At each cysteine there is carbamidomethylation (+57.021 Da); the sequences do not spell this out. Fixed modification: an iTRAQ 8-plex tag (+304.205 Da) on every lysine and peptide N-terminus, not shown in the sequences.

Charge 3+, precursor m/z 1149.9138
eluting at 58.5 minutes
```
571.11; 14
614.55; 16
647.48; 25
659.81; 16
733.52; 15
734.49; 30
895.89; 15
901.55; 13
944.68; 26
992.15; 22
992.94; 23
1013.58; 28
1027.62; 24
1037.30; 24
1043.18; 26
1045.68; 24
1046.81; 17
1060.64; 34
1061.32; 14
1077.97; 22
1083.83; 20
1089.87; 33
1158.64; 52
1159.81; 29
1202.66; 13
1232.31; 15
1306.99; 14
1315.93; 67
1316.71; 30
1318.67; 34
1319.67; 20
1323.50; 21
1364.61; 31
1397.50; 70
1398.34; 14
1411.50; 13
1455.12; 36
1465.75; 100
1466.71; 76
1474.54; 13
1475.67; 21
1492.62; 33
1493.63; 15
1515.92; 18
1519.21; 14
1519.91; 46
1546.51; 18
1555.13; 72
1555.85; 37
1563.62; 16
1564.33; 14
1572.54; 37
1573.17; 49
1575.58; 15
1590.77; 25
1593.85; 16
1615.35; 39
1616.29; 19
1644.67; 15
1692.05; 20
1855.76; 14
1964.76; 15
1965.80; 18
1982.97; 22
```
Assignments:
y9 1364.61
y11 +GA 1492.62
y12 +T 1593.85
y15 +PEY 1982.97
y15++ 992.15
y24++ 1515.92
b3 +ITQ 647.48
b4 +S 734.49
b7 +PLT 1045.68
b8 +I 1158.64
b9 +C 1318.67
b9++ 659.81
b10 +F 1465.75
b10++ 733.52
b18++ 1315.93
b19++ +Y 1397.50
b20++ +D 1455.12
b21++ +E 1519.21
b22++ +A 1555.13
b23++ +A 1590.77
y11-NH3 1475.67
b7-H2O 1027.62
b7 M+1 1046.81
b8 M+1 1159.81
b9 M+1 1319.67
b10 M+1 1466.71
y11 M+1 1493.63
Best match: ITQSPLTICFPEYTGANKYDEAASY - 99%
Modified residues: only the fixed ones | Precursor error: +0.9 ppm | Share of listed intensity explained: 53% | Bonds covered: 16 of 24 | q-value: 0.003 | Neutral mass: 3446.720 Da | Termini: one end was not made by the enzyme | Stretches of unproven order: T2-Q3, P5-T7, P11-Y13, G15-A16, N17-K18, S24-Y25

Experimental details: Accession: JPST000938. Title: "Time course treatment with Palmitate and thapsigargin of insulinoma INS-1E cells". Species sampled: Rattus rattus. Conditions of this sample: material: INS-1E insulinoma cells; strain: INS-1E. Digestion was done with trypsin. MS/MS on LTQ Orbitrap Velos, fragmentation by CID. Expect fragment mass errors of up to 0.5 m/z.